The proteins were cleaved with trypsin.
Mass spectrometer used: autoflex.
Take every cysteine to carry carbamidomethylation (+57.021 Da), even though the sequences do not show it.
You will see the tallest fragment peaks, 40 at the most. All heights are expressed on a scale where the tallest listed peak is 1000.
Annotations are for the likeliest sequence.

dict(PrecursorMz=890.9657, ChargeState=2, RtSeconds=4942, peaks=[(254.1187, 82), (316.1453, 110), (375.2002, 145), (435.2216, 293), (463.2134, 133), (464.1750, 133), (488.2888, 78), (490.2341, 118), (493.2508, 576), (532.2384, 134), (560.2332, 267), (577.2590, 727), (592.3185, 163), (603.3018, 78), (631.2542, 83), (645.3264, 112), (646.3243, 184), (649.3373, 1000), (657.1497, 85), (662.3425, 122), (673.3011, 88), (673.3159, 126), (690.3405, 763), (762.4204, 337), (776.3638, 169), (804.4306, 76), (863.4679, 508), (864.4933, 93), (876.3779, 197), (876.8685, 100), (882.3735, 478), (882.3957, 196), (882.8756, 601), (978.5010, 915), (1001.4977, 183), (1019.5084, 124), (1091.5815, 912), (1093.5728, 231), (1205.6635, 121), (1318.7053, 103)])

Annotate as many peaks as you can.
y5 493.2508; y6 +V 592.3185; y7 +G 649.3373; y8 +L 762.4204; y9 +T 863.4679; y10 +D 978.5010; y11 +I 1091.5815; y13 +NI 1318.7053; b3 +LSD 316.1453; b4 +F 463.2134; b5 +N 577.2590; b6 +I 690.3405; b9 +IDT 1019.5084; b5-NH3 560.2332; b6-NH3 673.3159; b9-H2O 1001.4977; a4 435.2216; internal-FNI 375.2002; internal-SDFN 464.1750

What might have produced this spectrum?
LSDFNIIDTLGVGGFGR
Confidence in the match: 0.99

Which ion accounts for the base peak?
The ion at m/z 649.3373 is y7, corresponding to the last 7 residues (GVGGFGR), charge 1+.

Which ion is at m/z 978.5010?
m/z 978.5010 is labelled y10, which refers to the last 10 residues (DTLGVGGFGR), charge 1+.

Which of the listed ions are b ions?
b3, b4, b5, b6 and b9.

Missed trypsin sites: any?
No site was missed.